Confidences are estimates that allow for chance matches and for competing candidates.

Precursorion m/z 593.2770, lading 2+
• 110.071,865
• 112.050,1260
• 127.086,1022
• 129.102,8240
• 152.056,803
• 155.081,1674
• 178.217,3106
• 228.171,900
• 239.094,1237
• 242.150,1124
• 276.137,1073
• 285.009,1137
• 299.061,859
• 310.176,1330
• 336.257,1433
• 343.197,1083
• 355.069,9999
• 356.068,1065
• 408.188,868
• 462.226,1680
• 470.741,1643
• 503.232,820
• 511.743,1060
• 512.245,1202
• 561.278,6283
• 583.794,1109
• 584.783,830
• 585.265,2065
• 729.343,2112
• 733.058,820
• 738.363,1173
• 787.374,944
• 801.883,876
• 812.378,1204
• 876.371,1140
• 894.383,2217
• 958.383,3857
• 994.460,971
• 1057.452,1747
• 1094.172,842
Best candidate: KVDEEQM(+15.99)KY
Confidence in the match: 0.99
Could also be: n/a
Modified residues: oxidation on M7
Molecular formula: C50H80N12O19S
Calculated monoisotopic mass: 1184.5383 Da
Precursor mass error: +0.9 ppm
Explained intensity: 32%
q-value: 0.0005
Neutral mass: 1184.539 Da
Ions assigned:
228.171,b2
310.176,y2
343.197,b3
561.278,parent-64(2+)
585.265,y4
729.343,b6
812.378,b7-64
876.371,b7
894.383,y7-64
958.383,y7
1057.452,y8

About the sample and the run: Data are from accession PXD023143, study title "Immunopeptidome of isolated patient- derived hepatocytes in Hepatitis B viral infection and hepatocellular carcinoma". Sample from Homo sapiens. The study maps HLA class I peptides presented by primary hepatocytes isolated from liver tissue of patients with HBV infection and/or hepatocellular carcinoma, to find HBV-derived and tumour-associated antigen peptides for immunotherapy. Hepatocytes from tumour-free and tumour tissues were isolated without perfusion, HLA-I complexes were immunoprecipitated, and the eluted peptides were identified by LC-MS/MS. No digest: the peptides were measured without adding a protease. Instrument used: Orbitrap Fusion Lumos. Fragmentation used: HCD.